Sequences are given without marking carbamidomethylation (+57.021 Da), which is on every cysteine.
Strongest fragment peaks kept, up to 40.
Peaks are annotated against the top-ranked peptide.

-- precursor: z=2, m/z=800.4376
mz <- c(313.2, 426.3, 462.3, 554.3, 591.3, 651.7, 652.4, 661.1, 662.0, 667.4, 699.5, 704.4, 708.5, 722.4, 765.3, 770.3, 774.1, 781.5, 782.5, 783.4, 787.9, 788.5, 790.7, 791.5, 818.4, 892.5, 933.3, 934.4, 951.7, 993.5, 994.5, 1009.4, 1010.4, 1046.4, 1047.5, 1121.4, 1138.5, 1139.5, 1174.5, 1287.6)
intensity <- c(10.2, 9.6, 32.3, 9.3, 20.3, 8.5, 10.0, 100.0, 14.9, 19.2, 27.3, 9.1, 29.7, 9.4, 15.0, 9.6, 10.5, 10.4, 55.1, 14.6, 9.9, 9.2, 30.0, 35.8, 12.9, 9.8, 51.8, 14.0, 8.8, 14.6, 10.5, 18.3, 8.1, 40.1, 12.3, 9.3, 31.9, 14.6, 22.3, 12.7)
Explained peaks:
b3 313.2
b4 426.3
y4 462.3
b5 554.3
y5 591.3
b6 667.4
y6 704.4
y12++ 708.5
b7-NH3 or y13++ 765.3
b7 782.5
b7 iso1 783.4
precursor-H2O++ 791.5
y7 818.4
y8 933.3
y8 iso1 934.4
b9 1009.4
b9 iso1 1010.4
y9 1046.4
y9 iso1 1047.5
b10-NH3 1121.4
b10 1138.5
b10 iso1 1139.5
y10 1174.5
y11 1287.6
Leading candidate: AIQLQLDNLESTVR
Est. probability: 99%
Mods: none
Precursor mass error: -1.3 ppm
Matched intensity: 63%
Bond coverage: 9 of 13
Neutral mass: 1598.861 Da
Order taken from the database: A1-I2, S11-R14

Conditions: Organism(s): Magallana gigas. Conditions of this sample: material: gill mitochondria; extract: phosphoprotein-enriched mitochondrial proteins. Protein cleavage by trypsin. Precursors were fragmented using CID. The fragment scans are low resolution (about ±0.5 m/z).